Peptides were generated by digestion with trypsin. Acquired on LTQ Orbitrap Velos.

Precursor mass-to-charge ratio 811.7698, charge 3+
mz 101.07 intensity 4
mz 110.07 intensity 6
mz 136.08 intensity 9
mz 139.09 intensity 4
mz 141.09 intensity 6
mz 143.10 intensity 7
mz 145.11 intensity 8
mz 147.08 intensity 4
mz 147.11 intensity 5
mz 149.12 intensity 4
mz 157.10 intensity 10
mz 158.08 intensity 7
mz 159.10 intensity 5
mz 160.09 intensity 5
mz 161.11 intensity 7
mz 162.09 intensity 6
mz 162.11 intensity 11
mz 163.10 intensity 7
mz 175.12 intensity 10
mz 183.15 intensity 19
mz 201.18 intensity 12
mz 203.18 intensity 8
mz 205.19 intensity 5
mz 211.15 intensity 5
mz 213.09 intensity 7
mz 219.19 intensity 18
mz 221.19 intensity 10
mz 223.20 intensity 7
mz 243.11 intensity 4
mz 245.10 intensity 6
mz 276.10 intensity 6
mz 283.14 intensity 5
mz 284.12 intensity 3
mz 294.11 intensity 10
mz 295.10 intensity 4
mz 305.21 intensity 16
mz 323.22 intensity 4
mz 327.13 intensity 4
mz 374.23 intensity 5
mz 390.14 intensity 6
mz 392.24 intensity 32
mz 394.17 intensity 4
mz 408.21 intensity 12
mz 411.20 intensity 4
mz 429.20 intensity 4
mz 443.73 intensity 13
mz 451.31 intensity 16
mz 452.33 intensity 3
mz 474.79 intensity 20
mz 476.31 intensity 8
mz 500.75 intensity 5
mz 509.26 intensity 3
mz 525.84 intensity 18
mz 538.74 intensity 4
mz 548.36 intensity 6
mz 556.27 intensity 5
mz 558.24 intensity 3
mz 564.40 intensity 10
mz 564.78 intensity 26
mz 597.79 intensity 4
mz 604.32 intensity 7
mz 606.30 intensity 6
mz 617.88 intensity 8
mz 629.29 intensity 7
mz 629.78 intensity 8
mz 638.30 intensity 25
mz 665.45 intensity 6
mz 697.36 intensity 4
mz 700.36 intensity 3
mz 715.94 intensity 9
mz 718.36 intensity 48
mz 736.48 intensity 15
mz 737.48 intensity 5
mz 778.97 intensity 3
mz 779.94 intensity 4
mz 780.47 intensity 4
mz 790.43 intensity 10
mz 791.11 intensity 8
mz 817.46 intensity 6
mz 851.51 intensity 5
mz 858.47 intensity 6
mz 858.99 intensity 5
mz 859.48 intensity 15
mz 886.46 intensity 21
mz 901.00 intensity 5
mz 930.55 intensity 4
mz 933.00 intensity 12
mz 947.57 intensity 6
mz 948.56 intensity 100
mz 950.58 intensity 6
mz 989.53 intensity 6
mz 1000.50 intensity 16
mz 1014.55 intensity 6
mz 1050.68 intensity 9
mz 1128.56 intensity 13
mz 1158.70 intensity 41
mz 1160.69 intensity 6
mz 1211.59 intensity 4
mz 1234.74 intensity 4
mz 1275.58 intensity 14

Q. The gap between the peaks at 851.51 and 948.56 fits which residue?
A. The two peaks differ by 97.05; this matches proline (P), residue mass 97.05.

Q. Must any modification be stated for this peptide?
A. Yes: an iTRAQ 8-plex tag on the N-terminus, oxidation on M9 and an iTRAQ 8-plex tag on K16.

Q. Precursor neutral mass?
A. 2432.288 Da. Working: subtract the proton mass 1.00728 from the m/z, then multiply by 3.

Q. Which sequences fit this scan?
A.
  (itraq8)-SPDNPANQM(ox)PLPDATK(itraq8)L (0.99)

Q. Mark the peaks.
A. [(101.07, "imm(Q)"), (284.12, "PDA internal"), (305.21, "intact tag"), (327.13, "PDN internal"), (390.14, "NQM(ox) internal"), (392.24, "b1"), (411.20, "PANQ internal"), (474.79, "y6(2+)"), (564.40, "y2"), (604.32, "b3"), (665.45, "y3"), (700.36, "b4-H2O"), (718.36, "b4"), (736.48, "y4"), (790.43, "precursor-CH4SO(3+)"), (817.46, "PDATK(itraq8) internal"), (851.51, "y5"), (858.47, "y13(2+)"), (886.46, "b6"), (930.55, "y6-H2O"), (948.56, "y6"), (1000.50, "b7"), (1128.56, "b8"), (1158.70, "y8"), (1211.59, "b9-CH4SO"), (1275.58, "b9")]